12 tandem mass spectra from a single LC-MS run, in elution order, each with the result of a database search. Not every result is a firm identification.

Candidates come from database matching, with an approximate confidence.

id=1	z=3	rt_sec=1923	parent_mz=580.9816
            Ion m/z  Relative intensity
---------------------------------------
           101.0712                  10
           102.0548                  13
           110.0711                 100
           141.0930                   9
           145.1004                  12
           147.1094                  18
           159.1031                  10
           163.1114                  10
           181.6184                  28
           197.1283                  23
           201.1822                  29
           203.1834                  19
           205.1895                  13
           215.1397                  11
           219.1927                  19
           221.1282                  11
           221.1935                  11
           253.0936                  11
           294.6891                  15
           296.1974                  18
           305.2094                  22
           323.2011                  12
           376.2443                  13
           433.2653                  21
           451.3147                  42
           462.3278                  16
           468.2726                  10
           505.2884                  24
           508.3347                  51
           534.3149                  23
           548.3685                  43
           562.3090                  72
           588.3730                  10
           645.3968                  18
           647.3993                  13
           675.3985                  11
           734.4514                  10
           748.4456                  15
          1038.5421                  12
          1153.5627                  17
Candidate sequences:
#1 [iTRAQ8plex]-AE[Carbamidomethyl]ITFDDHK[iTRAQ8plex] (confidence 65%)
#2 something else (confidence 35%)
Interpreted peaks: {"imm H": 110.0711, "b2": 562.3090, "y1": 451.3147, "a2": 534.3149, "tag ion": 305.2094, "b7": 1153.5627, "y2 2+": 294.6891, "b1": 376.2443, "a3": 647.3993, "b6": 1038.5421, "b3": 675.3985, "y2": 588.3730}

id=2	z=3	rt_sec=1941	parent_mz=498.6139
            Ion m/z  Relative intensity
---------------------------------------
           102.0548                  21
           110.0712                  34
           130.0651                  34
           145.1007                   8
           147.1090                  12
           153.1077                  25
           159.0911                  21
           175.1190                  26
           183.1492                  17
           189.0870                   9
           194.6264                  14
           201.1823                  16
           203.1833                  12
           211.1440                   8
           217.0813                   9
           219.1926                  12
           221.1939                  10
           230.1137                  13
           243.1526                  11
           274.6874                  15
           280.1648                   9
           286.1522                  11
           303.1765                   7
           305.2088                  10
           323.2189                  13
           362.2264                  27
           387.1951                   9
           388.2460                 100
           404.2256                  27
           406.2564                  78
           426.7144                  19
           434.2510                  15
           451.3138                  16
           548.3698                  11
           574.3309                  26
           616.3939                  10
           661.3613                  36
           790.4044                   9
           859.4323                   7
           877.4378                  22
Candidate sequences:
#1 [iTRAQ8plex]-TPLSESGITQR isolated at M+1 (confidence 99%)
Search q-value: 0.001
Interpreted peaks: {"b1": 406.2564, "y6": 661.3613, "y3": 404.2256, "y1": 175.1190, "y5": 574.3309, "y8": 877.4378, "imm E": 102.0548, "y2-NH3": 286.1522, "b3": 616.3939, "y3-NH3": 387.1951, "y7": 790.4044, "y8-H2O": 859.4323, "y2": 303.1765}

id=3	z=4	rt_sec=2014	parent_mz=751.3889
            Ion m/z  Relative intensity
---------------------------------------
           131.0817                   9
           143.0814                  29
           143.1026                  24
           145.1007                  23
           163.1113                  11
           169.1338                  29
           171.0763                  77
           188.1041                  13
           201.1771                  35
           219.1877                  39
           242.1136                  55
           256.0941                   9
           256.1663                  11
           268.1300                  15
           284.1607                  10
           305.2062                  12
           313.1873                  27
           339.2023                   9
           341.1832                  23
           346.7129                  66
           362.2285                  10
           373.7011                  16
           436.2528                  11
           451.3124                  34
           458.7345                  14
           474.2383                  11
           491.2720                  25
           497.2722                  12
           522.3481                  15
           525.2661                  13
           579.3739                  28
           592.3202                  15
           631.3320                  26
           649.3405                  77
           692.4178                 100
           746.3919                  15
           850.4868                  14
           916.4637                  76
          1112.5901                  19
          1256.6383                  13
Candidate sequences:
#1 [iTRAQ8plex]-GETGPP[Oxidation]GPVGSP[Oxidation]GLP[Oxidation]GAVGTDGTP[Oxidation]GAK[iTRAQ8plex] (confidence 75%)
#2 something else (confidence 25%)
Interpreted peaks: {"y4": 692.4178, "internal-P[Oxidation]G": 171.0763, "b4": 649.3405, "b7": 916.4637, "y4 2+": 346.7129, "internal-P[Oxidation]GA": 242.1136, "y1": 451.3124, "internal-P[Oxidation]G-CO": 143.0814, "y3": 579.3739, "b4-H2O": 631.3320, "b2": 491.2720, "b9": 1112.5901, "y2": 522.3481, "b3": 592.3202, "b5": 746.3919, "y6": 850.4868, "y8-NH3 2+": 525.2661, "b11": 1256.6383, "b1": 362.2285, "internal-P[Oxidation]GL": 284.1607}

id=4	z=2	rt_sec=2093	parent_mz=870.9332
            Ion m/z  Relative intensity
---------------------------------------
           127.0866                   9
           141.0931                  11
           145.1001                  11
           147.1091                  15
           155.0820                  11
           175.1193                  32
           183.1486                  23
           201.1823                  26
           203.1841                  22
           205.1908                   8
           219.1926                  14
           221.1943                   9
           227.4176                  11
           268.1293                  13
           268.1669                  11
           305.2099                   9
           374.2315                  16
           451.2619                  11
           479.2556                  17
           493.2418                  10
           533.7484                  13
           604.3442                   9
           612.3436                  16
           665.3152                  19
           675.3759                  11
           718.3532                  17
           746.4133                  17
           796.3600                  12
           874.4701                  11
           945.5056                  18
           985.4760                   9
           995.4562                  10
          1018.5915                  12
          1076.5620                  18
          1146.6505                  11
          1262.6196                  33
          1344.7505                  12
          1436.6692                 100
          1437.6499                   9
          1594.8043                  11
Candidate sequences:
#1 [iTRAQ8plex]-C[Propionamide]GEMAQAASAAVTR (confidence 90%)
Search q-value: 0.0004
Interpreted peaks: {"y13": 1262.6196, "y1": 175.1193, "b3": 665.3152, "y10": 945.5056, "y11": 1076.5620, "b1": 479.2556, "y8": 746.4133, "b4": 796.3600, "y9": 874.4701, "a1": 451.2619, "y7": 675.3759, "b6": 995.4562, "tag ion": 305.2099, "y6": 604.3442}

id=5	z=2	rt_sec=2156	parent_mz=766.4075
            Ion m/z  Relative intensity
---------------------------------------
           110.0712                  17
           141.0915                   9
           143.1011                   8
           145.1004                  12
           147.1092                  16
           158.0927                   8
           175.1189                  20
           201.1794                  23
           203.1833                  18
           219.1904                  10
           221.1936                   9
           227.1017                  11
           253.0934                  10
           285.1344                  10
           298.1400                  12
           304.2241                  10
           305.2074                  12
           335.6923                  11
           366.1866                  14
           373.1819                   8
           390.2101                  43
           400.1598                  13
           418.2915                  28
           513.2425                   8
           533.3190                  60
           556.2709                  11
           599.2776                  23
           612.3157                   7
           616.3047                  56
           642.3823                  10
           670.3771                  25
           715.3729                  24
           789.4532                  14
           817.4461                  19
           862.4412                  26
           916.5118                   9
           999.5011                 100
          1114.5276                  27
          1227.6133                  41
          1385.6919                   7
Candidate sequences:
#1 [iTRAQ8plex]-LN[Deamidated]HFVPEAGSR (confidence 99%)
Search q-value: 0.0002
Interpreted peaks: {"y9": 999.5011, "b2": 533.3190, "y6": 616.3047, "y4": 390.2101, "b1": 418.2915, "y10": 1114.5276, "y8": 862.4412, "b3": 670.3771, "y7": 715.3729, "y6-NH3": 599.2776, "y1": 175.1189, "b4": 817.4461, "imm H": 110.0712, "a4": 789.4532, "internal-N[Deamidated]HF": 400.1598, "internal-PEA": 298.1400, "internal-PE": 227.1017, "internal-N[Deamidated]H": 253.0934, "internal-HF": 285.1344, "a3": 642.3823, "b5": 916.5118, "y1-NH3": 158.0927, "y4-NH3": 373.1819}

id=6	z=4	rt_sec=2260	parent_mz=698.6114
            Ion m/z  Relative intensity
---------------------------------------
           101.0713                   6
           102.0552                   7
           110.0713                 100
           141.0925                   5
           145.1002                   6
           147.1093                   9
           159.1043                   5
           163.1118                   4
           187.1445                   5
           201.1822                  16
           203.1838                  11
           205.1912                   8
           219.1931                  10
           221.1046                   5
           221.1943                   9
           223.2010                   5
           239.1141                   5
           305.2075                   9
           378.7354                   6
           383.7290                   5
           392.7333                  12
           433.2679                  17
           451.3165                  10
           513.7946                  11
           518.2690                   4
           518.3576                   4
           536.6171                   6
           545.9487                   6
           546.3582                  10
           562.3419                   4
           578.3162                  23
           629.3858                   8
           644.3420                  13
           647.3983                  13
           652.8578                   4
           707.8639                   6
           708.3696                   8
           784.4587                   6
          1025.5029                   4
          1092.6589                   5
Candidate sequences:
#1 [iTRAQ8plex]-QLTHLEEMQHTISNDEEK[iTRAQ8plex] isolated at M+1 (confidence 98%)
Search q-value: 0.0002
Interpreted peaks: {"imm H": 110.0713, "b7 2+": 578.3162, "b1": 433.2679, "b3": 647.3983, "b4 2+": 392.7333, "b6 2+": 513.7946, "y1": 451.3165, "b2": 546.3582, "b3-H2O": 629.3858, "b9 2+ isotope": 708.3696, "imm E": 102.0552, "imm Q": 101.0713, "b9 2+": 707.8639, "b4": 784.4587, "b4-H2O 2+": 383.7290, "internal-TH-H2O": 221.1046, "internal-TH": 239.1141, "a2": 518.3576, "y6": 1025.5029, "y2-H2O": 562.3419}

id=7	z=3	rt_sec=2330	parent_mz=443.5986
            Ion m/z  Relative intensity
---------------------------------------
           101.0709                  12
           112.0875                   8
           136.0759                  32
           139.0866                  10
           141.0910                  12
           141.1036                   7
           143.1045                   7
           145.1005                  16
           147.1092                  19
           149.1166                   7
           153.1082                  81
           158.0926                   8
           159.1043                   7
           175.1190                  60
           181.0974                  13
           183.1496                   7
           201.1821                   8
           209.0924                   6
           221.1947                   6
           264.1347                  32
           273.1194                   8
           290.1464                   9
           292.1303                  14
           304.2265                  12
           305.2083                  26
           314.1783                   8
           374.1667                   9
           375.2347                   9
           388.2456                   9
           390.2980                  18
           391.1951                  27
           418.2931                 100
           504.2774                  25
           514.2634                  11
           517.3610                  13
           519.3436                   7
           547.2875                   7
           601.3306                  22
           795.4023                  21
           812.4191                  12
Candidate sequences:
#1 [iTRAQ8plex]-LVQT[Dehydrated]PLTDR (confidence 90%)
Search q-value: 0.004
Interpreted peaks: {"b1": 418.2931, "y1": 175.1190, "y3": 391.1951, "y4": 504.2774, "y5": 601.3306, "y7-NH3": 795.4023, "a1": 390.2980, "b2": 517.3610, "internal-T[Dehydrated]P": 181.0974, "imm Q": 101.0709, "y7": 812.4191, "y2": 290.1464, "y3-NH3": 374.1667, "y2-NH3": 273.1194, "y1-NH3": 158.0926, "imm R-NH3": 112.0875}

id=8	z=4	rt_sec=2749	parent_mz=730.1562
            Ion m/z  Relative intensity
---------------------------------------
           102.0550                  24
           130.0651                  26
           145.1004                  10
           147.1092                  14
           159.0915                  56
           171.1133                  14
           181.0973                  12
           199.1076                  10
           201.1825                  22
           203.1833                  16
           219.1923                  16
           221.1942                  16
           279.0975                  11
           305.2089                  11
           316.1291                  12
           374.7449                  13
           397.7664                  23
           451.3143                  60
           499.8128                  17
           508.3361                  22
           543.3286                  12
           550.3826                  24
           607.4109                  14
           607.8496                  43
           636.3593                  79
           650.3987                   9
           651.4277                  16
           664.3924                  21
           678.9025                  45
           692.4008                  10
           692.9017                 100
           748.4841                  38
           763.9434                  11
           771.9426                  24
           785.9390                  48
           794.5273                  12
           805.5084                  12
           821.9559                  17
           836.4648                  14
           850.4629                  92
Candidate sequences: none found

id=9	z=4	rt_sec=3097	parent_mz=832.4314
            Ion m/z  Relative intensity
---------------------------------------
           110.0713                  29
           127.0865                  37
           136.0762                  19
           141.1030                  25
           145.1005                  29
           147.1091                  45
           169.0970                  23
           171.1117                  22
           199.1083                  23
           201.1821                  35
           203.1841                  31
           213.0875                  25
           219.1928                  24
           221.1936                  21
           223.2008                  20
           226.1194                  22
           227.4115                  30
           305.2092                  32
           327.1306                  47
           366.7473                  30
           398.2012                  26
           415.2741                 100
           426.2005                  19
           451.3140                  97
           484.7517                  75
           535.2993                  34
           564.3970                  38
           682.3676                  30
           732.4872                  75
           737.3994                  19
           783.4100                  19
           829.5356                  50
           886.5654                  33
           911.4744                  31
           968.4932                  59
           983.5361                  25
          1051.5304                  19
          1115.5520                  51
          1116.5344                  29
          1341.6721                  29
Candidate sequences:
#1 [iTRAQ8plex]-TEFTQGM[Oxidation]ILPTMN[Deamidated]GESVDPAGPPALK[iTRAQ8plex] (confidence 80%)
#2 [iTRAQ8plex]-TEFTQGM[Oxidation]ILPTMNGESVDPAGPPALK[iTRAQ8plex] isolated at M+1 (confidence 10%)
#3 something else (confidence 10%)
A deamidated peptide is hard to tell from a heavier isotope of the unmodified one.
Interpreted peaks under the best match: {"y5 2+": 415.2741, "y1": 451.3140, "y4": 732.4872, "b6": 968.4932, "y5": 829.5356, "y2": 564.3970, "b2": 535.2993, "y6": 886.5654, "tag ion": 305.2092, "b5": 911.4744, "y4 2+": 366.7473, "b3": 682.3676, "b9": 1341.6721, "internal-DP": 213.0875, "internal-PA-CO": 141.1030, "internal-PT": 199.1083, "internal-PA": 169.0970, "internal-PAG": 226.1194, "internal-PT-CO": 171.1117, "b7-CH4SO": 1051.5304, "b4": 783.4100}

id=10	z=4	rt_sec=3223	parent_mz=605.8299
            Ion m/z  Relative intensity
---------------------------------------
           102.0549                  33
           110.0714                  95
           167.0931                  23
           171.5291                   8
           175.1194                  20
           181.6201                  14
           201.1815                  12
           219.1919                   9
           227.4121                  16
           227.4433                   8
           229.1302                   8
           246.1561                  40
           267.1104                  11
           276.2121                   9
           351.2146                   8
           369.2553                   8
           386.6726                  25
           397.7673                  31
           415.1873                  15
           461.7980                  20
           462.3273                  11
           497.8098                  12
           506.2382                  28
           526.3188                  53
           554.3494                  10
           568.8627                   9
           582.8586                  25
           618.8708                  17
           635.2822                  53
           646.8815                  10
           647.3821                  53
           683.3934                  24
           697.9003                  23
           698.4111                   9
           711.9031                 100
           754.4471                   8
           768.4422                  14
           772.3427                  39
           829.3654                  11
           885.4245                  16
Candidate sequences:
#1 [iTRAQ8plex]-K[iTRAQ8plex]QE[Carbamidomethyl]LEEILHEMEAR (confidence 45%)
#2 [iTRAQ8plex]-K[iTRAQ8plex]QELE[Carbamidomethyl]EILHEMEAR (confidence 5%)
#3 something else (confidence 50%)
Same sequence; the site is what is uncertain.
Interpreted peaks under the best match: {"b6 2+": 711.9031, "imm H": 110.0714, "y5": 635.2822, "b5 2+": 647.3821, "b3 2+": 526.3188, "y2": 246.1561, "y6": 772.3427, "imm E": 102.0549, "y4": 506.2382, "y6 2+": 386.6726, "b4 2+": 582.8586, "y1": 175.1194, "y7": 885.4245, "b7 2+": 768.4422, "internal-HE": 267.1104, "y2-NH3": 229.1302, "b1 2+": 369.2553}

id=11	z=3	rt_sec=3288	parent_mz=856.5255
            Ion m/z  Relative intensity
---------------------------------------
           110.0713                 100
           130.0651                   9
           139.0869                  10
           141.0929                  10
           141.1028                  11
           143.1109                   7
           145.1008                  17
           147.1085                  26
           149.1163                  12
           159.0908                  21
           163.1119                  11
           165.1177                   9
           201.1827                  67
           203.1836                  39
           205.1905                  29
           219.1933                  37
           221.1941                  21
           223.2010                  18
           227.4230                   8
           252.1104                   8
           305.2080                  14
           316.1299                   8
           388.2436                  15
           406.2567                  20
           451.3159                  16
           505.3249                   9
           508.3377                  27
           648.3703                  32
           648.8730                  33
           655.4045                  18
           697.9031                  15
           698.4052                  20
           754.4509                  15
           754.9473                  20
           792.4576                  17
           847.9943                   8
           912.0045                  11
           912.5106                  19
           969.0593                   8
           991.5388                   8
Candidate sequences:
#1 [iTRAQ8plex]-VNDK[iTRAQ8plex]LAEGFPLPLLK[iTRAQ8plex] isolated at M+1 (confidence 40%)
#2 [iTRAQ8plex]-VN[Deamidated]DK[iTRAQ8plex]LAEGFPLPLLK[iTRAQ8plex] (confidence 20%)
#3 [iTRAQ8plex]-VNVNERLVHYVK[iTRAQ8plex]GK[iTRAQ8plex] (confidence 5%)
#4 something else (confidence 35%)
Interpreted peaks under the best match: {"y1": 451.3159}

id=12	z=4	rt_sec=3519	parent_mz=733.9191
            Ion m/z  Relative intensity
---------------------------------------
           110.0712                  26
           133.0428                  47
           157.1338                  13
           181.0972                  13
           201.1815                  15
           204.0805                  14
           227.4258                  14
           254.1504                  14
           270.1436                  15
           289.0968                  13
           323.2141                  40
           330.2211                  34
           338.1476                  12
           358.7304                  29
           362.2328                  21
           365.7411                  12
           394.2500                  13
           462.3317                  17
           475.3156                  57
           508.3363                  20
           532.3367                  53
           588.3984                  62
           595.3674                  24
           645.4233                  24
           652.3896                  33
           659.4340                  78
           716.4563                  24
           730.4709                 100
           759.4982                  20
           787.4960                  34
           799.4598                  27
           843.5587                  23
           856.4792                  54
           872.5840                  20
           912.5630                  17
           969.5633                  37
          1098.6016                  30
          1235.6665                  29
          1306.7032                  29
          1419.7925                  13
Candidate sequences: no peptide assigned

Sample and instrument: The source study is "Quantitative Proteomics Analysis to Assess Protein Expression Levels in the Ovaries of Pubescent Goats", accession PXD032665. This one is from Capra hircus. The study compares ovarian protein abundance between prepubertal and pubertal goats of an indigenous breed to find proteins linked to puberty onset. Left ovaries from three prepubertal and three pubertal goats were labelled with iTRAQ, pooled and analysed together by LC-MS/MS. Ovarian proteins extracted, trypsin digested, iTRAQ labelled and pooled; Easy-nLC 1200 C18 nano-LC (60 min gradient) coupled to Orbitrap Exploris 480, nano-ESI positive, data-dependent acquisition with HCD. The sample: strain: Anhui white goat; material: ovary; itraq mix: prepubertal and pubertal ovaries. Protease: trypsin.